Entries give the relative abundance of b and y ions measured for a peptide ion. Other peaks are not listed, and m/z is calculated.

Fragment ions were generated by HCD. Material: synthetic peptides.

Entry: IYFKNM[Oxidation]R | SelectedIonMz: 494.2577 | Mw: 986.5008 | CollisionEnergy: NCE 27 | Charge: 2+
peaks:
ion 175.119: 0.03 y(1)+; ion 277.155: 0.43 b(2)+; ion 282.650: 0.03 y(4)++; ion 322.154: 0.02 y(2)+; ion 356.184: 0.60 y(5)++
ion 424.223: 0.04 b(3)+; ion 436.197: 0.24 y(3)+; ion 437.716: 0.95 y(6)++; ion 564.292: 0.31 y(4)+; ion 711.361: 1.00 y(5)+
ion 813.396: 0.01 b(6)+; ion 874.424: 0.17 y(6)+
$$$$

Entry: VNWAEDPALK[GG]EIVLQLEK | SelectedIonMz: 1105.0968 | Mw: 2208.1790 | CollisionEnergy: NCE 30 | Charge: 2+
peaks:
ion 147.113: 0.09 y(1)+; ion 214.119: 0.60 b(2)+; ion 276.155: 0.17 y(2)+; ion 389.239: 0.35 y(3)+; ion 400.198: 0.86 b(3)+
ion 471.235: 0.36 b(4)+; ion 517.298: 0.36 y(4)+; ion 600.278: 0.16 b(5)+; ion 630.382: 0.55 y(5)+; ion 663.903: 0.07 y(10)++
ion 715.305: 0.29 b(6)+; ion 729.451: 0.38 y(6)+; ion 747.948: 0.85 y(12)++; ion 805.462: 0.12 y(13)++; ion 842.535: 0.21 y(7)+
ion 869.983: 0.07 y(14)++; ion 883.394: 0.10 b(8)+; ion 905.501: 0.09 y(15)++; ion 971.577: 0.40 y(8)+; ion 996.479: 0.15 b(9)+
ion 998.541: 0.39 y(16)++; ion 1055.563: 0.08 y(17)++; ion 1213.715: 0.42 y(9)+; ion 1238.616: 0.06 b(10)+; ion 1326.799: 0.24 y(10)+
ion 1397.836: 0.09 y(11)+; ion 1480.743: 0.06 b(12)+; ion 1494.889: 1.00 y(12)+; ion 1609.916: 0.34 y(13)+; ion 1738.958: 0.19 y(14)+
ion 1809.996: 0.09 y(15)+
$$$$

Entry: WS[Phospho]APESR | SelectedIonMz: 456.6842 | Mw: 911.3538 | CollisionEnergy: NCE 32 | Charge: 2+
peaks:
ion 175.119: 0.17 y(1)+; ion 244.627: 0.23 y(4)++; ion 262.151: 0.47 y(2)+; ion 354.085: 0.05 b(2)+; ion 391.194: 0.07 y(3)+
ion 488.246: 1.00 y(4)+; ion 559.283: 0.41 y(5)+; ion 726.282: 0.08 y(6)+
$$$$

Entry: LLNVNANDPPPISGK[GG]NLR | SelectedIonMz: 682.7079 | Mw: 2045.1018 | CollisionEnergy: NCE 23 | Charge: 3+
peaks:
ion 175.119: 0.04 y(1)+; ion 227.175: 0.14 b(2)+; ion 288.203: 0.01 y(2)+; ion 341.218: 0.16 b(3)+; ion 394.722: 0.04 y(6)++
ion 402.246: 0.02 y(3)+; ion 440.287: 0.08 b(4)+; ion 499.791: 0.04 y(8)++; ion 548.317: 0.17 y(9)++; ion 554.330: 0.03 b(5)+
ion 596.844: 1.00 y(10)++; ion 625.367: 0.04 b(6)+; ion 654.357: 0.04 y(11)++; ion 701.405: 0.06 y(5)+; ion 711.378: 0.07 y(12)++
ion 746.897: 0.08 y(13)++; ion 788.437: 0.14 y(6)+; ion 803.918: 0.19 y(14)++; ion 853.453: 0.08 y(15)++; ion 854.437: 0.26 b(8)+
ion 910.474: 0.17 y(16)++; ion 951.489: 0.04 b(9)+; ion 998.574: 0.18 y(8)+; ion 1095.627: 0.08 y(9)+; ion 1192.680: 0.13 y(10)+
$$$$

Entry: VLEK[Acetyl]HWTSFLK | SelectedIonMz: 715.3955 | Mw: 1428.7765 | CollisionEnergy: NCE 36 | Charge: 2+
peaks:
ion 147.113: 0.94 y(1)+; ion 213.160: 0.53 b(2)+; ion 260.197: 0.47 y(2)+; ion 342.202: 0.42 b(3)+; ion 407.265: 0.19 y(3)+
ion 459.745: 0.21 y(7)++; ion 494.297: 0.22 y(4)+; ion 512.308: 0.19 b(4)+; ion 544.798: 0.21 y(8)++; ion 595.345: 0.54 y(5)+
ion 609.319: 0.17 y(9)++; ion 649.367: 0.45 b(5)+; ion 665.861: 0.23 y(10)++; ion 781.424: 0.68 y(6)+; ion 835.446: 0.41 b(6)+
ion 918.483: 1.00 y(7)+; ion 936.494: 0.24 b(7)+; ion 1023.526: 0.19 b(8)+; ion 1088.589: 0.26 y(8)+; ion 1170.594: 0.15 b(9)+
ion 1217.631: 0.39 y(9)+; ion 1283.678: 0.07 b(10)+
$$$$

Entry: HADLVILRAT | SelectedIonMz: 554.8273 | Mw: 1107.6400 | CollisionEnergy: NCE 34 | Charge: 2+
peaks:
ion 120.066: 0.04 y(1)+; ion 209.103: 1.00 b(2)+; ion 324.130: 0.28 b(3)+; ion 347.204: 0.05 y(3)+; ion 437.214: 0.16 b(4)+
ion 459.780: 0.11 b(8)++; ion 460.288: 0.14 y(4)+; ion 495.298: 0.05 b(9)++; ion 536.283: 0.14 b(5)+; ion 573.372: 0.23 y(5)+
ion 649.367: 0.07 b(6)+; ion 672.440: 0.26 y(6)+; ion 762.451: 0.02 b(7)+; ion 785.524: 0.41 y(7)+; ion 900.551: 0.82 y(8)+
ion 971.588: 0.68 y(9)+
$$$$

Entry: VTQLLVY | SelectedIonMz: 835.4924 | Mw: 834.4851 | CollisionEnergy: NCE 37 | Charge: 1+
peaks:
ion 182.081: 0.08 y(1)+; ion 201.123: 0.23 b(2)+; ion 281.150: 0.09 y(2)+; ion 329.182: 1.00 b(3)+; ion 442.266: 0.57 b(4)+
ion 555.350: 0.08 b(5)+
$$$$

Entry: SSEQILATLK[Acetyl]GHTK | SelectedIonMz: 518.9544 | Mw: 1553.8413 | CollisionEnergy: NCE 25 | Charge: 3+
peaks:
ion 147.113: 0.03 y(1)+; ion 175.071: 0.30 b(2)+; ion 248.160: 0.05 y(2)+; ion 304.114: 0.04 b(3)+; ion 306.677: 0.02 y(5)++
ion 363.219: 0.04 y(6)++; ion 413.743: 0.12 y(7)++; ion 432.173: 0.08 b(4)+; ion 442.241: 0.15 y(4)+; ion 449.261: 0.20 y(8)++
ion 505.803: 0.33 y(9)++; ion 545.257: 0.09 b(5)+; ion 562.345: 0.34 y(10)++; ion 612.346: 0.19 y(5)+; ion 626.375: 0.50 y(11)++
ion 658.341: 0.05 b(6)+; ion 690.896: 1.00 y(12)++; ion 725.430: 0.20 y(6)+; ion 729.378: 0.02 b(7)+; ion 734.412: 0.34 y(13)++
ion 826.478: 0.18 y(7)+; ion 830.425: 0.02 b(8)+; ion 897.515: 0.20 y(8)+; ion 1010.599: 0.12 y(9)+; ion 1123.683: 0.03 y(10)+
$$$$